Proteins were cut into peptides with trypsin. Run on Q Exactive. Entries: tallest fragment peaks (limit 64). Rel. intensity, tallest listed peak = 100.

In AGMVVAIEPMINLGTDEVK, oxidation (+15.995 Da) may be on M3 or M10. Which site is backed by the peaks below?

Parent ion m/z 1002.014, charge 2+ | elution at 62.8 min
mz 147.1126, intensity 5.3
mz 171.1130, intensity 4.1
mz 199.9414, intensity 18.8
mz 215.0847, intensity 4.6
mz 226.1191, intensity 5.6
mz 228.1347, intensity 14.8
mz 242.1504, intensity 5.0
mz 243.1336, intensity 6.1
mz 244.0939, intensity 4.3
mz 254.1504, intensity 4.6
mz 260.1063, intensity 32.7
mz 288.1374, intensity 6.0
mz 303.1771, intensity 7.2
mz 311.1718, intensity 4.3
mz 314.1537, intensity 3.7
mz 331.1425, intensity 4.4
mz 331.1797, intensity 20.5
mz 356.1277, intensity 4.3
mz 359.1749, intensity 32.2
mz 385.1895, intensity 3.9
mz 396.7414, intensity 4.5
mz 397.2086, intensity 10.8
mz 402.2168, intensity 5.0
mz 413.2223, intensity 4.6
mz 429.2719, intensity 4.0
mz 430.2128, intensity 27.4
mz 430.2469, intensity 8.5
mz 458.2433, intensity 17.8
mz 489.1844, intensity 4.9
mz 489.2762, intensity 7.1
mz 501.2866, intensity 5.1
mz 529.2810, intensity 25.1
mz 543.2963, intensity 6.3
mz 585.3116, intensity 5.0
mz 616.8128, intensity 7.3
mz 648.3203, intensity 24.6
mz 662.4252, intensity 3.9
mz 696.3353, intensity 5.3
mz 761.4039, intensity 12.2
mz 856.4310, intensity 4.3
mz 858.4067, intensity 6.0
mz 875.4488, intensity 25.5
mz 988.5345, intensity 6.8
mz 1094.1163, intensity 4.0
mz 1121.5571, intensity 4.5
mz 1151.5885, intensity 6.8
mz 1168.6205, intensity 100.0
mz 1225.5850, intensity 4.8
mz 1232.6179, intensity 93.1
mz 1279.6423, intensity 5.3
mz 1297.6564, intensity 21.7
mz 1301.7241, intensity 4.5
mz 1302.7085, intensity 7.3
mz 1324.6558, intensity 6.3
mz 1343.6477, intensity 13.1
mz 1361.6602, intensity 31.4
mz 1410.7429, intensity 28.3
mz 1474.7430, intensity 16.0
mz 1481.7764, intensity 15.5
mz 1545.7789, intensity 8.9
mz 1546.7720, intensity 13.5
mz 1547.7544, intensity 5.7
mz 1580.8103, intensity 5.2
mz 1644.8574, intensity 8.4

The modification lies on M10, hence AGMVVAIEPM[+15.9949]INLGTDEVK. b3 at 260.1063, b4 at 359.1749 and y11 at 1232.6179 can be explained by M10 but not by M3.

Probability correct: 99%
Marked peaks: y1 (147.1126), internal VA (171.1130), internal IN (228.1347), internal IE (243.1336), b3 (260.1063), internal GMV (288.1374), a4 (331.1797), b4 (359.1749), a5 (430.2469), b5 (458.2433), a6 (501.2866), b6 (529.2810), y11++ (616.8128), y6 (648.3203), y7 (761.4039), y8 (875.4488), y9 (988.5345), y11-CH4SO (1168.6205), b12-NH3 (1225.5850), y11 (1232.6179), y12-CH4SO (1297.6564), y12-H2O (1343.6477), y12 (1361.6602), y13-CH4SO (1410.7429), y13 (1474.7430), y14-CH4SO (1481.7764), y14 (1545.7789), y14 13C (1546.7720), y15 (1644.8574)